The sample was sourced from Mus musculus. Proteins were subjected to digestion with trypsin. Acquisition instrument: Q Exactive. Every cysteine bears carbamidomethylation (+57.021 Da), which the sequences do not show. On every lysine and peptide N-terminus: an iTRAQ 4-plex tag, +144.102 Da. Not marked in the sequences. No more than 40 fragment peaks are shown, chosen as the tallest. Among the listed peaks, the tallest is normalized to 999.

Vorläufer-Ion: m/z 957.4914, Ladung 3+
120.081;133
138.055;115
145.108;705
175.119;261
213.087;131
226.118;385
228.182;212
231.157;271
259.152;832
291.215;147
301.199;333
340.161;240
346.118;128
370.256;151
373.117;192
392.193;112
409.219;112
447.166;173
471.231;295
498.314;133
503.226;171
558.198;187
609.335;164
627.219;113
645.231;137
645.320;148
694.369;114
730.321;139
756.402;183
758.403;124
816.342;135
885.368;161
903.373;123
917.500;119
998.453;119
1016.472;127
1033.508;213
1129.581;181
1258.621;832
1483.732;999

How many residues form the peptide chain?
It has 22 residues.

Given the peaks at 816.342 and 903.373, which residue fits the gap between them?
For a gap of 87.031, the match is serine (S), with residue mass 87.032.

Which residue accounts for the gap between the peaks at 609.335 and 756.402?
Here the gap is 147.067, a match for phenylalanine (F) with its residue mass of 147.068.

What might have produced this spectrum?
NPDCGQSLVKPQPQNYFSLFSR (99%)

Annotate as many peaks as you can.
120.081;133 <Imm-F>
138.055;115 <unassigned>
145.108;705 <tag ion>
175.119;261 <y1>
213.087;131 <internal PD>
226.118;385 <internal PQ>
228.182;212 <unassigned>
231.157;271 <a1>
259.152;832 <b1>
291.215;147 <unassigned>
301.199;333 <unassigned>
340.161;240 <internal PQN>
346.118;128 <internal CGQ>
370.256;151 <internal KP>
373.117;192 <internal PDC>
392.193;112 <y3-NH3>
409.219;112 <y3>
447.166;173 <unassigned>
471.231;295 <b3>
498.314;133 <internal KPQ>
503.226;171 <internal PQNY>
558.198;187 <internal PDCGQ>
609.335;164 <y5>
627.219;113 <unassigned>
645.231;137 <internal PDCGQS>
645.320;148 <unassigned>
694.369;114 <b10++>
730.321;139 <unassigned>
756.402;183 <y6>
758.403;124 <unassigned>
816.342;135 <b6>
885.368;161 <b7-H2O>
903.373;123 <b7>
917.500;119 <unassigned>
998.453;119 <b8-H2O>
1016.472;127 <unassigned>
1033.508;213 <y8>
1129.581;181 <unassigned>
1258.621;832 <y10>
1483.732;999 <y12>